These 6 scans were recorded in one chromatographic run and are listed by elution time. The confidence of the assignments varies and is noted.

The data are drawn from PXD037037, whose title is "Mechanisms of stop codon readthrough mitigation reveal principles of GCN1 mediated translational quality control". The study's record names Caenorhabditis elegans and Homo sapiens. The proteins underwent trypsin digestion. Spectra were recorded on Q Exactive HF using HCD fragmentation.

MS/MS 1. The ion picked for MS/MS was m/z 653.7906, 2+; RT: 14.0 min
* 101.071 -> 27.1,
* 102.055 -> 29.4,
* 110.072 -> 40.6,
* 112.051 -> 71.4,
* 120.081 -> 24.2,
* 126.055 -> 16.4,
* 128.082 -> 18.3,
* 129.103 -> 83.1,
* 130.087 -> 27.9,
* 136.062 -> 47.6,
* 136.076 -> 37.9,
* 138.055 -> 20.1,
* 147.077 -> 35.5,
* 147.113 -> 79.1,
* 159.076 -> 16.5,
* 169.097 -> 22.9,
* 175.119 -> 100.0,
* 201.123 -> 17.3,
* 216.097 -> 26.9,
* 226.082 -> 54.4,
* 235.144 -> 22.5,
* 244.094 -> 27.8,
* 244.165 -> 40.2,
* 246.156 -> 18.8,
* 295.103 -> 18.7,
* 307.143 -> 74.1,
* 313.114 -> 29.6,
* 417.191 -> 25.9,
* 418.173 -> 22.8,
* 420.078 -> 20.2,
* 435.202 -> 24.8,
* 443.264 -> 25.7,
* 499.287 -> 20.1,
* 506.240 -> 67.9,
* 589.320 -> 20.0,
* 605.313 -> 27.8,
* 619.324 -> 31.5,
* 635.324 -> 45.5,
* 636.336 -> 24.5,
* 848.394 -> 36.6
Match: ENSQNEVAQC[Carbamidomethyl]K 99%
Mods: carbamidomethylation on C10
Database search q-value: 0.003
Fragment matches:
* 101.071 -> 27.1 (Q immonium),
* 102.055 -> 29.4 (a1),
* 110.072 -> 40.6 (?),
* 112.051 -> 71.4 (?),
* 120.081 -> 24.2 (?),
* 126.055 -> 16.4 (?),
* 128.082 -> 18.3 (?),
* 129.103 -> 83.1 (y1-H2O),
* 130.087 -> 27.9 (y1-NH3),
* 136.062 -> 47.6 (?),
* 136.076 -> 37.9 (?),
* 138.055 -> 20.1 (?),
* 147.077 -> 35.5 (?),
* 147.113 -> 79.1 (y1),
* 159.076 -> 16.5 (?),
* 169.097 -> 22.9 (?),
* 175.119 -> 100.0 (?),
* 201.123 -> 17.3 (?),
* 216.097 -> 26.9 (a2),
* 226.082 -> 54.4 (b2-H2O),
* 235.144 -> 22.5 (?),
* 244.094 -> 27.8 (b2),
* 244.165 -> 40.2 (?),
* 246.156 -> 18.8 (?),
* 295.103 -> 18.7 (?),
* 307.143 -> 74.1 (y2),
* 313.114 -> 29.6 (b3-H2O),
* 417.191 -> 25.9 (y3-H2O),
* 418.173 -> 22.8 (y3-NH3),
* 420.078 -> 20.2 (?),
* 435.202 -> 24.8 (y3),
* 443.264 -> 25.7 (?),
* 499.287 -> 20.1 (?),
* 506.240 -> 67.9 (y4),
* 589.320 -> 20.0 (?),
* 605.313 -> 27.8 (y5),
* 619.324 -> 31.5 (?),
* 635.324 -> 45.5 (?),
* 636.336 -> 24.5 (?),
* 848.394 -> 36.6 (y7)

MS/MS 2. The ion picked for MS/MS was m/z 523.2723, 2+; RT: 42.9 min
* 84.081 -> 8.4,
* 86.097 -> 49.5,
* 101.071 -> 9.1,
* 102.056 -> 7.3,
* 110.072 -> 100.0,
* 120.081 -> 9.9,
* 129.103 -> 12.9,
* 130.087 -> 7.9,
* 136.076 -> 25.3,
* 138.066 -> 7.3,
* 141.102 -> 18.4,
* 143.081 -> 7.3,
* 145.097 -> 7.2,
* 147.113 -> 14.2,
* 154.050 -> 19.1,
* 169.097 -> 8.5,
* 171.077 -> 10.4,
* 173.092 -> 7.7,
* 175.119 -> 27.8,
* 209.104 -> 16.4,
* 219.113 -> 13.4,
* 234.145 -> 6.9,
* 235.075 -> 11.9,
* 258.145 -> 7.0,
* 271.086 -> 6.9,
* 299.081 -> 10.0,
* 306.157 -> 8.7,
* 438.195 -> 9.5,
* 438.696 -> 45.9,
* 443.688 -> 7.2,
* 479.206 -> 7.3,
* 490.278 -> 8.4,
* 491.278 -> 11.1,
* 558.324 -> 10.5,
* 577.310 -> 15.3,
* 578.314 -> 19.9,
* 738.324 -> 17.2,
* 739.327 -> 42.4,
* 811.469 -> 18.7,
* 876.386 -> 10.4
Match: SM[Oxidation]GPVGGPLSK 80%
Fragment matches:
* 84.081 -> 8.4 (K-NH3 immonium),
* 86.097 -> 49.5 (L/I immonium),
* 101.071 -> 9.1 (?),
* 102.056 -> 7.3 (?),
* 110.072 -> 100.0 (?),
* 120.081 -> 9.9 (?),
* 129.103 -> 12.9 (y1-H2O),
* 130.087 -> 7.9 (y1-NH3),
* 136.076 -> 25.3 (?),
* 138.066 -> 7.3 (?),
* 141.102 -> 18.4 (?),
* 143.081 -> 7.3 (?),
* 145.097 -> 7.2 (?),
* 147.113 -> 14.2 (y1),
* 154.050 -> 19.1 (?),
* 169.097 -> 8.5 (?),
* 171.077 -> 10.4 (b2-CH4SO),
* 173.092 -> 7.7 (?),
* 175.119 -> 27.8 (?),
* 209.104 -> 16.4 (?),
* 219.113 -> 13.4 (?),
* 234.145 -> 6.9 (y2),
* 235.075 -> 11.9 (b2),
* 258.145 -> 7.0 (?),
* 271.086 -> 6.9 (?),
* 299.081 -> 10.0 (?),
* 306.157 -> 8.7 (?),
* 438.195 -> 9.5 (?),
* 438.696 -> 45.9 (?),
* 443.688 -> 7.2 (?),
* 479.206 -> 7.3 (?),
* 490.278 -> 8.4 (?),
* 491.278 -> 11.1 (?),
* 558.324 -> 10.5 (y6),
* 577.310 -> 15.3 (?),
* 578.314 -> 19.9 (?),
* 738.324 -> 17.2 (?),
* 739.327 -> 42.4 (?),
* 811.469 -> 18.7 (y9),
* 876.386 -> 10.4 (?)

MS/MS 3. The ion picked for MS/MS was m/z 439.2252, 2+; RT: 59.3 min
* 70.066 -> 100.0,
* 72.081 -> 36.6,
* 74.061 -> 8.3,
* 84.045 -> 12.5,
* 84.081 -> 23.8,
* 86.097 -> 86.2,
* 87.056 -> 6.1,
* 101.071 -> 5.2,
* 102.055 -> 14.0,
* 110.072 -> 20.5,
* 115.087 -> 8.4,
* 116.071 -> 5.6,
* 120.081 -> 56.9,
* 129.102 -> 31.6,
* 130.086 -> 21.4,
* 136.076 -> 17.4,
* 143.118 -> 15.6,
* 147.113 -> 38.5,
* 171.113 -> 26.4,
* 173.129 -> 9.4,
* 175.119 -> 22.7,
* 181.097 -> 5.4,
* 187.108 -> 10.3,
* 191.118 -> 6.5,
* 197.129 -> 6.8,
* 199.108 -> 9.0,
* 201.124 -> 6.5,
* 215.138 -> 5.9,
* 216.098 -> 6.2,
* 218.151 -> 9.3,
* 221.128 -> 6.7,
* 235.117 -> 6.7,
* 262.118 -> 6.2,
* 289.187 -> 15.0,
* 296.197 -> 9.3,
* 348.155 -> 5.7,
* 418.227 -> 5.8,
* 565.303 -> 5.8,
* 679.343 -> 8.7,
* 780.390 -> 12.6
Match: PTNFEAAK 99%
Mods: none
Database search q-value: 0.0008
Fragment matches:
* 70.066 -> 100.0 (P immonium),
* 72.081 -> 36.6 (?),
* 74.061 -> 8.3 (T immonium),
* 84.045 -> 12.5 (E-H2O immonium),
* 84.081 -> 23.8 (K-NH3 immonium),
* 86.097 -> 86.2 (?),
* 87.056 -> 6.1 (N immonium),
* 101.071 -> 5.2 (?),
* 102.055 -> 14.0 (E immonium),
* 110.072 -> 20.5 (?),
* 115.087 -> 8.4 (?),
* 116.071 -> 5.6 (?),
* 120.081 -> 56.9 (F immonium),
* 129.102 -> 31.6 (y1-H2O),
* 130.086 -> 21.4 (y1-NH3),
* 136.076 -> 17.4 (?),
* 143.118 -> 15.6 (?),
* 147.113 -> 38.5 (y1),
* 171.113 -> 26.4 (a2),
* 173.129 -> 9.4 (?),
* 175.119 -> 22.7 (?),
* 181.097 -> 5.4 (b2-H2O),
* 187.108 -> 10.3 (?),
* 191.118 -> 6.5 (?),
* 197.129 -> 6.8 (?),
* 199.108 -> 9.0 (b2),
* 201.124 -> 6.5 (y2-NH3),
* 215.138 -> 5.9 (?),
* 216.098 -> 6.2 (TN internal),
* 218.151 -> 9.3 (y2),
* 221.128 -> 6.7 (?),
* 235.117 -> 6.7 (?),
* 262.118 -> 6.2 (NF internal),
* 289.187 -> 15.0 (y3),
* 296.197 -> 9.3 (?),
* 348.155 -> 5.7 (FEA internal),
* 418.227 -> 5.8 (y4),
* 565.303 -> 5.8 (y5),
* 679.343 -> 8.7 (y6),
* 780.390 -> 12.6 (y7)

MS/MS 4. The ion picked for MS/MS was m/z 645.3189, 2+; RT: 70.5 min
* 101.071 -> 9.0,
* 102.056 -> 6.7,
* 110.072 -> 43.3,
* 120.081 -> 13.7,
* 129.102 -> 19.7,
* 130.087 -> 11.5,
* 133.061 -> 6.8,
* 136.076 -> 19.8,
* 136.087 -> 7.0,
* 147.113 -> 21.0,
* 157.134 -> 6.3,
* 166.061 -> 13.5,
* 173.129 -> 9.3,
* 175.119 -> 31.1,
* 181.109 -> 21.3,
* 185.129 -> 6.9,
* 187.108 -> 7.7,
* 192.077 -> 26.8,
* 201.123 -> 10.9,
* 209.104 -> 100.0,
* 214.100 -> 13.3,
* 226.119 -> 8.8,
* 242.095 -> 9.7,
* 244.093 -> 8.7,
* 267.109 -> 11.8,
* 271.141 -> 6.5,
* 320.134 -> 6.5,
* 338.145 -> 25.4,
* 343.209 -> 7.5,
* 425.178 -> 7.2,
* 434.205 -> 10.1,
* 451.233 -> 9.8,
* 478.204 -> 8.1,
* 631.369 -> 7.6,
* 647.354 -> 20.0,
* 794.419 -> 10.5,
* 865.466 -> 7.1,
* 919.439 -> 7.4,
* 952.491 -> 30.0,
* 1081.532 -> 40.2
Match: AHESAFPVP[Oxidation]YR 70%
Fragment matches:
* 101.071 -> 9.0 (?),
* 102.056 -> 6.7 (E immonium),
* 110.072 -> 43.3 (H immonium),
* 120.081 -> 13.7 (F immonium),
* 129.102 -> 19.7 (?),
* 130.087 -> 11.5 (?),
* 133.061 -> 6.8 (?),
* 136.076 -> 19.8 (Y immonium),
* 136.087 -> 7.0 (?),
* 147.113 -> 21.0 (?),
* 157.134 -> 6.3 (?),
* 166.061 -> 13.5 (?),
* 173.129 -> 9.3 (?),
* 175.119 -> 31.1 (y1),
* 181.109 -> 21.3 (a2),
* 185.129 -> 6.9 (?),
* 187.108 -> 7.7 (?),
* 192.077 -> 26.8 (?),
* 201.123 -> 10.9 (?),
* 209.104 -> 100.0 (b2),
* 214.100 -> 13.3 (?),
* 226.119 -> 8.8 (?),
* 242.095 -> 9.7 (?),
* 244.093 -> 8.7 (?),
* 267.109 -> 11.8 (HE internal),
* 271.141 -> 6.5 (?),
* 320.134 -> 6.5 (b3-H2O),
* 338.145 -> 25.4 (b3),
* 343.209 -> 7.5 (?),
* 425.178 -> 7.2 (b4),
* 434.205 -> 10.1 (y3-NH3),
* 451.233 -> 9.8 (y3),
* 478.204 -> 8.1 (b5-H2O),
* 631.369 -> 7.6 (?),
* 647.354 -> 20.0 (y5),
* 794.419 -> 10.5 (y6),
* 865.466 -> 7.1 (y7),
* 919.439 -> 7.4 (?),
* 952.491 -> 30.0 (y8),
* 1081.532 -> 40.2 (y9)

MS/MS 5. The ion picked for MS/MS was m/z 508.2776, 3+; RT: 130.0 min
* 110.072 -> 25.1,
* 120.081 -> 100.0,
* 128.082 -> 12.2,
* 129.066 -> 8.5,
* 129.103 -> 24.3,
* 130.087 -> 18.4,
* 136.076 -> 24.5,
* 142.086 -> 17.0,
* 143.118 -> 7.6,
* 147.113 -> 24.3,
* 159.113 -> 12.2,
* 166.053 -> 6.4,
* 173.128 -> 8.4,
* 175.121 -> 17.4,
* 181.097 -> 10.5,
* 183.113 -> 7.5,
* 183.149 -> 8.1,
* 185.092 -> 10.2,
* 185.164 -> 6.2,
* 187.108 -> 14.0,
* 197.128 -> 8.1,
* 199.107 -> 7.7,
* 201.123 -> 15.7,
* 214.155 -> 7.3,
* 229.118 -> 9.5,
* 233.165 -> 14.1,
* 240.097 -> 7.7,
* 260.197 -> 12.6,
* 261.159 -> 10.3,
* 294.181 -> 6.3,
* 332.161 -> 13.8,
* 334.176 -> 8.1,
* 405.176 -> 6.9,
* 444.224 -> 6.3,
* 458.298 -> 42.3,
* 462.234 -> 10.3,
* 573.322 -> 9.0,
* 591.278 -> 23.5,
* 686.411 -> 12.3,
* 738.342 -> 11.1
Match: K[Carboxymethyl]FQEFVLDPTLK 75%
Fragment matches:
* 110.072 -> 25.1 (?),
* 120.081 -> 100.0 (F immonium),
* 128.082 -> 12.2 (?),
* 129.066 -> 8.5 (?),
* 129.103 -> 24.3 (y1-H2O),
* 130.087 -> 18.4 (y1-NH3),
* 136.076 -> 24.5 (?),
* 142.086 -> 17.0 (?),
* 143.118 -> 7.6 (?),
* 147.113 -> 24.3 (y1),
* 159.113 -> 12.2 (a1),
* 166.053 -> 6.4 (?),
* 173.128 -> 8.4 (?),
* 175.121 -> 17.4 (?),
* 181.097 -> 10.5 (PT-H2O internal),
* 183.113 -> 7.5 (?),
* 183.149 -> 8.1 (?),
* 185.092 -> 10.2 (?),
* 185.164 -> 6.2 (?),
* 187.108 -> 14.0 (?),
* 197.128 -> 8.1 (?),
* 199.107 -> 7.7 (PT internal),
* 201.123 -> 15.7 (LD-CO internal),
* 214.155 -> 7.3 (?),
* 229.118 -> 9.5 (LD internal),
* 233.165 -> 14.1 (?),
* 240.097 -> 7.7 (?),
* 260.197 -> 12.6 (y2),
* 261.159 -> 10.3 (?),
* 294.181 -> 6.3 (?),
* 332.161 -> 13.8 (?),
* 334.176 -> 8.1 (b2),
* 405.176 -> 6.9 (FQE internal),
* 444.224 -> 6.3 (b3-H2O),
* 458.298 -> 42.3 (y4),
* 462.234 -> 10.3 (b3),
* 573.322 -> 9.0 (y5),
* 591.278 -> 23.5 (b4),
* 686.411 -> 12.3 (y6),
* 738.342 -> 11.1 (b5)

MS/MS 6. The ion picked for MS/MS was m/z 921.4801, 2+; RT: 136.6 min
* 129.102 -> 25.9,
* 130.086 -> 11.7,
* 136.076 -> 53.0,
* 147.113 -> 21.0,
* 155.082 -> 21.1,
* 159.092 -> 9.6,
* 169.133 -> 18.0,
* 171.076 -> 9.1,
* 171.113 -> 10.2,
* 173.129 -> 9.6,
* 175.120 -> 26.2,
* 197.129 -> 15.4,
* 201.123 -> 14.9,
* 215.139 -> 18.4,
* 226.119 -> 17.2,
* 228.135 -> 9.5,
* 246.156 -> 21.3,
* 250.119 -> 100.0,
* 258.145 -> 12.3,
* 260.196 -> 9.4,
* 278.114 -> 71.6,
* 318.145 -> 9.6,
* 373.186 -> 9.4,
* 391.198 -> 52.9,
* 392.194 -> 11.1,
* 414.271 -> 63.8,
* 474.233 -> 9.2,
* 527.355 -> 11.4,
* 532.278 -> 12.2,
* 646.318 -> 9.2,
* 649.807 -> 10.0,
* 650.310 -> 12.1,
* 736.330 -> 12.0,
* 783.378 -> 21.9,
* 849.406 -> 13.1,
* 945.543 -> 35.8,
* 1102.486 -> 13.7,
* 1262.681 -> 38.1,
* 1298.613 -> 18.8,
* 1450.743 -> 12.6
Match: NYITSPGYPSAYLPGIK via the M+1 peak 99%
Mods: none
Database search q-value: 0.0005
Fragment matches:
* 129.102 -> 25.9 (y1-H2O),
* 130.086 -> 11.7 (y1-NH3),
* 136.076 -> 53.0 (Y immonium),
* 147.113 -> 21.0 (y1),
* 155.082 -> 21.1 (PG internal),
* 159.092 -> 9.6 (?),
* 169.133 -> 18.0 (?),
* 171.076 -> 9.1 (?),
* 171.113 -> 10.2 (GI internal),
* 173.129 -> 9.6 (?),
* 175.120 -> 26.2 (?),
* 197.129 -> 15.4 (IT-H2O internal),
* 201.123 -> 14.9 (?),
* 215.139 -> 18.4 (IT internal),
* 226.119 -> 17.2 (?),
* 228.135 -> 9.5 (?),
* 246.156 -> 21.3 (?),
* 250.119 -> 100.0 (a2),
* 258.145 -> 12.3 (?),
* 260.196 -> 9.4 (y2),
* 278.114 -> 71.6 (b2),
* 318.145 -> 9.6 (PGY internal),
* 373.186 -> 9.4 (b3-H2O),
* 391.198 -> 52.9 (b3),
* 392.194 -> 11.1 (?),
* 414.271 -> 63.8 (y4),
* 474.233 -> 9.2 (b4-H2O),
* 527.355 -> 11.4 (y5),
* 532.278 -> 12.2 (PSAYL internal),
* 646.318 -> 9.2 (?),
* 649.807 -> 10.0 (?),
* 650.310 -> 12.1 (?),
* 736.330 -> 12.0 (?),
* 783.378 -> 21.9 (?),
* 849.406 -> 13.1 (?),
* 945.543 -> 35.8 (y9),
* 1102.486 -> 13.7 (?),
* 1262.681 -> 38.1 (y12),
* 1298.613 -> 18.8 (?),
* 1450.743 -> 12.6 (?)